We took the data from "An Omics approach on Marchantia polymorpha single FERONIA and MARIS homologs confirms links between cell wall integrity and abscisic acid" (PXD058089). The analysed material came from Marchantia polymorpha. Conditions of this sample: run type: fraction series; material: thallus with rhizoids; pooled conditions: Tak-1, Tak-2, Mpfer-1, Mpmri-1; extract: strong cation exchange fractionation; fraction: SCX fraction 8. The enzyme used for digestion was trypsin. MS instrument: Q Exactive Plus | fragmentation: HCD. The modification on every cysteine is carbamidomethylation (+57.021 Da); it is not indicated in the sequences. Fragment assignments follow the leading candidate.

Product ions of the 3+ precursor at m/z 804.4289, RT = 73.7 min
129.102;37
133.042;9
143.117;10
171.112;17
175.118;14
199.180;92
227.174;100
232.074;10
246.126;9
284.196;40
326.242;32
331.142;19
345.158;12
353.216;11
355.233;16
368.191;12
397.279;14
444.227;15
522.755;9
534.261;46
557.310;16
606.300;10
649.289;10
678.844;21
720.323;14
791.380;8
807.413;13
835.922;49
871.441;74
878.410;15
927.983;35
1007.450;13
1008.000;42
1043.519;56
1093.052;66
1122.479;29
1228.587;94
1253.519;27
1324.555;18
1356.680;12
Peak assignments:
175.118 → y1+
534.261 → y5+
649.289 → y6+
720.323 → y7+
522.755 → y10++
1228.587 → y12+
1356.680 → y13+
678.844 → y13++
807.413 → y16++
835.922 → y17++
871.441 → y18++
927.983 → y19++
1008.000 → y20++
1043.519 → y21++
1093.052 → y22++
227.174 → b2+
326.242 → b3+
397.279 → b4+
557.310 → b5+
199.180 → a2+
232.074 → internal-AC
331.142 → internal-VAC
345.158 → internal-ACI
444.227 → internal-IVAC
133.042 → C(cam) immonium
Possible identities:
#1 IIVACIAGGTVKPSPNLADGSQSR (99%)
Formula: C102H175N31O34S
Error: +0.4 ppm
From protein: Rhodanese domain-containing protein (AXG93_2817s1230, A0A176W2N4)
Protein positions: 186-209
Organism: Marchantia polymorpha
Measured neutral mass: 2410.265 Da
Stretches of unproven order: G9-V11, P13-S14, P15-L17, G20-S23
Another precursor seems to contribute: GILAMDESNATCGLR, charge 2, m/z 804.38; its peaks: b2+ 171.112, b3+ 284.196, b4+ 355.233, y5+ 606.300, y7+ 791.380, y8+ 878.410, y9+ 1007.450, y10+ 1122.479, y11+ 1253.519, y12+ 1324.555